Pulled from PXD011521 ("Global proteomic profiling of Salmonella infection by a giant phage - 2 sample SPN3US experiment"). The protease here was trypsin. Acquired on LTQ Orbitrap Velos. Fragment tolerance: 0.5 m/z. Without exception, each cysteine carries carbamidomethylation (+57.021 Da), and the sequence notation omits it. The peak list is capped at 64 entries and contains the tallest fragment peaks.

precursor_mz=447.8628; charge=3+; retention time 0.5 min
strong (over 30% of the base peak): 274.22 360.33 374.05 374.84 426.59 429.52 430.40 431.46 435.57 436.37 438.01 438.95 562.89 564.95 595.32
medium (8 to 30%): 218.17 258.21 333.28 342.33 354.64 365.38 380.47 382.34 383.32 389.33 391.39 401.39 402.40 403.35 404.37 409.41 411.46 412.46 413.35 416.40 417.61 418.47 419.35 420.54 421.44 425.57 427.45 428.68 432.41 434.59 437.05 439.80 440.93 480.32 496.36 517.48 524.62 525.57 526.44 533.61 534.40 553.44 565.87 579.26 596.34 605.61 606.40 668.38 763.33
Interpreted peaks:
  218.17 y2+
  333.28 y3+
  480.32 y4+
  595.32 y5+
  763.33 y7+
  382.34 y7++
  579.26 b5+
  374.05 b7++
  562.89 b10++
  596.34 y5+ M+1
Likeliest peptide: MKGDM[+15.9949]PADFDAK [75%] / M[+15.9949]KGDMPADFDAK [20%]
Positional isomers that this scan does not fully resolve.
Neutral mass: 1340.567 Da